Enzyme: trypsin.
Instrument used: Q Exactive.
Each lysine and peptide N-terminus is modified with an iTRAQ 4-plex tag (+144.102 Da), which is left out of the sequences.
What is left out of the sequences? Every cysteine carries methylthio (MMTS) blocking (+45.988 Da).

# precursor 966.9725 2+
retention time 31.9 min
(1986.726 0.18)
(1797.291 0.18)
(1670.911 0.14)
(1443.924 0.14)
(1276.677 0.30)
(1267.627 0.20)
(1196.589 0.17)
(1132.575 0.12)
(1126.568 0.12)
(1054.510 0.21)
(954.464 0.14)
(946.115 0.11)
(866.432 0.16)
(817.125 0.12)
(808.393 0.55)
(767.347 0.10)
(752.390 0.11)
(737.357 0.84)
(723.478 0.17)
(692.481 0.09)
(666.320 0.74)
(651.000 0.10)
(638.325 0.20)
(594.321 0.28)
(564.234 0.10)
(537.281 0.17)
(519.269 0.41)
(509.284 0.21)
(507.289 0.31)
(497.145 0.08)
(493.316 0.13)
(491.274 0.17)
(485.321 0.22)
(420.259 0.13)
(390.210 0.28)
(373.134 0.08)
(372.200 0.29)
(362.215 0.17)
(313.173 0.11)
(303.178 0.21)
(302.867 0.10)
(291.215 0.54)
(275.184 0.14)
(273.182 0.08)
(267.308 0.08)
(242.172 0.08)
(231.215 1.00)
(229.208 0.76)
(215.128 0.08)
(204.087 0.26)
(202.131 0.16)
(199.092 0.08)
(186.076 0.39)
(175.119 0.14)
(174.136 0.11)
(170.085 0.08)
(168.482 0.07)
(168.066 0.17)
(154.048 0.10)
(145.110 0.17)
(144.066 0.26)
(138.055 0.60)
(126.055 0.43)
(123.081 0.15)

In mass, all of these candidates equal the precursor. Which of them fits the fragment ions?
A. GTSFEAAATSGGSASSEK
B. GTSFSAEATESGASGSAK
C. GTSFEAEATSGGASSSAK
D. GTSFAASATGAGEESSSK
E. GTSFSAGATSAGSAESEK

Option A.

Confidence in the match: 0.99
What each peak is:
intact tag 145.11
a1 174.14
b1 202.13
a2 275.18
y1 291.22
b2 303.18
a3 362.22
b3-H2O 372.20
b3 390.21
y2 420.26
y3 507.29
a4 509.28
b4-H2O 519.27
b4 537.28
y4 594.32
a5 638.33
b5 666.32
b6 737.36
y6 752.39
b7 808.39
y8 866.43
y10 1054.51
y12 1196.59
y13 1267.63